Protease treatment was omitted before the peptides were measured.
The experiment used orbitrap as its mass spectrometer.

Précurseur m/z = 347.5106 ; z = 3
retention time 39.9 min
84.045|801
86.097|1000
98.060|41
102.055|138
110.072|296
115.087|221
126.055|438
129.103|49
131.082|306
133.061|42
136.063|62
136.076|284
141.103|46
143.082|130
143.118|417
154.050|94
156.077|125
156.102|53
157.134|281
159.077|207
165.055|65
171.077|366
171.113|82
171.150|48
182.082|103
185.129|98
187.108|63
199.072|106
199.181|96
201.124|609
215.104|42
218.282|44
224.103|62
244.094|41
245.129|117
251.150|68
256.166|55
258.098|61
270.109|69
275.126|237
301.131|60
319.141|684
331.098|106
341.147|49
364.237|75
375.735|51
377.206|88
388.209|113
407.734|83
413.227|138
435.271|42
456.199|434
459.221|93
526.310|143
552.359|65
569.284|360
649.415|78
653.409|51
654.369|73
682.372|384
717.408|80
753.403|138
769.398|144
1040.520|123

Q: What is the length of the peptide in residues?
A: Residue count: 9.

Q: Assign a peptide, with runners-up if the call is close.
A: ESAALIHHY - 0.99

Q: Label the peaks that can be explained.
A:
ion	m/z
immonium L/I	86.10
immonium E-H2O	84.05
y2	319.14
y3	456.20
y5	682.37
y4	569.28
immonium H	110.07
immonium Y	136.08
a1	102.06
y6	753.40
precursor	1040.52
int(IHH)	388.21
b2-H2O	199.07
y1	182.08
y6(2+)	377.21
int(LIH)	364.24
b3-H2O	270.11
y2-H2O	301.13
int(AAL)	256.17
b4-H2O	341.15
int(ALIH)	435.27